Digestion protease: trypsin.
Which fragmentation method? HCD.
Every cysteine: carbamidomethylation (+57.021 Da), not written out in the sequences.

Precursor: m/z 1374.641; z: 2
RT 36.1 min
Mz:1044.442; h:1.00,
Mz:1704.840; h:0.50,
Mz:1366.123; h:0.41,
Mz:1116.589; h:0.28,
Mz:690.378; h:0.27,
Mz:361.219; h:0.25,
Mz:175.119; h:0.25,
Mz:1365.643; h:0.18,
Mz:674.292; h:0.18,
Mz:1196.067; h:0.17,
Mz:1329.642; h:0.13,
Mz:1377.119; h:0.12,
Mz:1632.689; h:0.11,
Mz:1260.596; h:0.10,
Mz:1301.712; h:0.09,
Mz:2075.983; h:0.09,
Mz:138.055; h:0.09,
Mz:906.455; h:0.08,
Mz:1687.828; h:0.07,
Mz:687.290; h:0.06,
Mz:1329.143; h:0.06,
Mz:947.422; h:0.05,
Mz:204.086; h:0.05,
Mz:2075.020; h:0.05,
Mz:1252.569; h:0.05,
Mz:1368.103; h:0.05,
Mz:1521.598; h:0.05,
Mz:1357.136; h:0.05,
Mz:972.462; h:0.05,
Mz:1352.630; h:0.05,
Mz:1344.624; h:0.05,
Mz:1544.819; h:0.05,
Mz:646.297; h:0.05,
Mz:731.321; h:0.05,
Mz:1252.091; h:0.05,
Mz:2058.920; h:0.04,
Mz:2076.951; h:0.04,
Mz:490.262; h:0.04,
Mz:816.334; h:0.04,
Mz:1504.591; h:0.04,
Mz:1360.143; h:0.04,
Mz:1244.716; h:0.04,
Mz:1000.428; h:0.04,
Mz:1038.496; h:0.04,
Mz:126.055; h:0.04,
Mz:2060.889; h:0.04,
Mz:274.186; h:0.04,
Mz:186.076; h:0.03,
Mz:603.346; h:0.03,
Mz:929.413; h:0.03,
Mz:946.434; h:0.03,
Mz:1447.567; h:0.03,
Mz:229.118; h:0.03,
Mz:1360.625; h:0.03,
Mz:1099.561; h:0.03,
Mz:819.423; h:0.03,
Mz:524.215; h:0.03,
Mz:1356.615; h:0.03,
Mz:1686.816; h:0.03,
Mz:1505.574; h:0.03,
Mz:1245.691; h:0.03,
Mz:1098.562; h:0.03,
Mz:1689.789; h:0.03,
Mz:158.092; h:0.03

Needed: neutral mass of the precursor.
The neutral mass is 2747.267 Da, from (m/z − 1.00728) × 2.

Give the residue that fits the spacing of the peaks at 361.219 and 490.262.
The spacing comes out at 129.043. That corresponds to glutamate (E), residue mass 129.043.

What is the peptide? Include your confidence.
VEECRGPTDCGWGKPISESLESVR
Reliability: 99%

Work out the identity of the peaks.
* 175.119 = y1 +R
* 274.186 = y2 +V
* 361.219 = y3 +S
* 490.262 = y4 +E
* 603.346 = y5 +L
* 690.378 = y6 +S
* 819.423 = y7 +E
* 906.455 = y8 +S
* 1116.589 = y10 +PI
* 1301.712 = y12 +GK
* 1544.819 = y14 +GW
* 1704.840 = y15 +C
* 1196.067 = y21^2+
* 1260.596 = y22^2+ +E
* 229.118 = b2 +VE
* 674.292 = b5 +ECR
* 731.321 = b6 +G
* 929.413 = b8 +PT
* 1044.442 = b9 +D
* 1447.567 = b12 +CGW
* 1504.591 = b13 +G
* 1632.689 = b14 +K
* 2058.920 = b18
* 158.092 = y1-NH3
* 1099.561 = y10-NH3
* 1686.816 = y15-H2O
* 1687.828 = y15-NH3
* 646.297 = a5
* 1365.643 = p-H2O^2+
* 1366.123 = p-NH3^2+

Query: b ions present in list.
b2, b5, b6, b8, b9, b12, b13, b14 and b18.